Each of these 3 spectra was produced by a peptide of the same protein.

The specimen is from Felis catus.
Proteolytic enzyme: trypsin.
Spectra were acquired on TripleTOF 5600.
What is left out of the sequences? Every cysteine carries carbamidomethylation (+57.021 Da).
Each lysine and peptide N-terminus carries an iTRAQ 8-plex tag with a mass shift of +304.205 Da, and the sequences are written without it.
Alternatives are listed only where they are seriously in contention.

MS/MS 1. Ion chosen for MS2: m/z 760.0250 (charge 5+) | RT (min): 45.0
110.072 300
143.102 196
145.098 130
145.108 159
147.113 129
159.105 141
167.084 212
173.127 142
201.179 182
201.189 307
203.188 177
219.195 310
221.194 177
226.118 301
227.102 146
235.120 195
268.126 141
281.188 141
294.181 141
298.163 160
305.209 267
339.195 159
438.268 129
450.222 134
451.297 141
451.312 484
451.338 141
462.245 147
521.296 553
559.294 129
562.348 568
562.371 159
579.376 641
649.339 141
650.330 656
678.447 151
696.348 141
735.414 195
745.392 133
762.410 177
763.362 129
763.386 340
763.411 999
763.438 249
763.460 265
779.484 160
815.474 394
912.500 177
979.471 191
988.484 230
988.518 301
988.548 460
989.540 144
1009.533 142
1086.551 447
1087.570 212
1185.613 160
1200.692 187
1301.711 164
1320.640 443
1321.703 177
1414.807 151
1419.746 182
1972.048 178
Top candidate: TDELPQLVTLPHPNLHGPEILDVPSTVQK
Confidence in the match: 0.99
Fragment assignments: y1 at 451.312; y2 at 579.376; y3 at 678.447; y4 at 779.484; y12++ at 815.474; y14++ at 912.500; y18+++ at 762.410; b2 at 521.296; b3 at 650.330; b4 at 763.411; b6 at 988.518; b8 at 1200.692; b9 at 1301.711; b10 at 1414.807; y2-NH3 at 562.348; b4-H2O at 745.392; a4 at 735.414; int. PQLV at 438.268; int. HPNL at 462.245; int. PHPNL at 559.294; H immonium at 110.072

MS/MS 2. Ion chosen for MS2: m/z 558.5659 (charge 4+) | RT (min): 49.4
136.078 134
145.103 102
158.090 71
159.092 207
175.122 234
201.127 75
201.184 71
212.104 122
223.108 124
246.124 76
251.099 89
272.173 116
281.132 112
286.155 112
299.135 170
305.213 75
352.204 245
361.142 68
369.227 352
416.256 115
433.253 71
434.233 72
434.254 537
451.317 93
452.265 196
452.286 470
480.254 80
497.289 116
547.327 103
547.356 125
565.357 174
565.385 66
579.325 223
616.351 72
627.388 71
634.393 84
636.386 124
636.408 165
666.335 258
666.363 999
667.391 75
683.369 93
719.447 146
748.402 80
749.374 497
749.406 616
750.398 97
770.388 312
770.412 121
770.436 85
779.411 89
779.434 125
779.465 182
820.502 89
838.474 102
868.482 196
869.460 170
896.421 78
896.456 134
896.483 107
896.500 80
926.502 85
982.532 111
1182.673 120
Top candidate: FLATTPNSLLVSWQPPR
Confidence in the match: 0.99
Fragment assignments: y1 at 175.122; y2 at 272.173; y3 at 369.227; y4 at 497.289; y5 at 683.369; y6 at 770.388; y7 at 869.460; y10 at 1182.673; b1 at 452.286; b2 at 565.357; b3 at 636.408; y1-NH3 at 158.090; y3-NH3 at 352.204; y4-NH3 at 480.254; y5-NH3 at 666.335; b2-H2O at 547.356; b4-H2O at 719.447; b5-H2O at 820.502; int. PNS at 299.135; W immonium at 159.092; whole tag at 305.213

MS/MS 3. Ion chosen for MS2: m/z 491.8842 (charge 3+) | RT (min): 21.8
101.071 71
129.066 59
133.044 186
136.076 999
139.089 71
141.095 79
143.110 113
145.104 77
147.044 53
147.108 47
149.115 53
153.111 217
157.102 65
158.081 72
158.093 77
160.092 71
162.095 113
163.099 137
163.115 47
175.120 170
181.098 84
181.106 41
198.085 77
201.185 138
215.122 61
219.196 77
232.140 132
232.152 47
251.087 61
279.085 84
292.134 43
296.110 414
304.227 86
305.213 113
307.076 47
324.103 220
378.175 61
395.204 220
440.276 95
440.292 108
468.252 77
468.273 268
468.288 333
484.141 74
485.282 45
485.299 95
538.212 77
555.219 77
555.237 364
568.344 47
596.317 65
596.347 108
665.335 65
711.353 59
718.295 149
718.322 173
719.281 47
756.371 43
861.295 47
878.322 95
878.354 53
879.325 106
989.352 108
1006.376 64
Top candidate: YQCYCYGR
Confidence in the match: 0.99
Fragment assignments: y1 at 175.120; y2 at 232.140; y3 at 395.204; y4 at 555.237; y5 at 718.295; y6 at 878.322; y7 at 1006.376; b1 at 468.273; b3 at 756.371; y1-NH3 at 158.093; y3-NH3 at 378.175; y4-NH3 at 538.212; y6-NH3 at 861.295; y7-NH3 at 989.352; a1 at 440.276; a2 at 568.344; Q immonium at 101.071; C(cam) immonium at 133.044; Y immonium at 136.076; whole tag at 305.213; y6 13C at 879.325

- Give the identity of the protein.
  Fibronectin (FN1, A0ABI7ZUC0).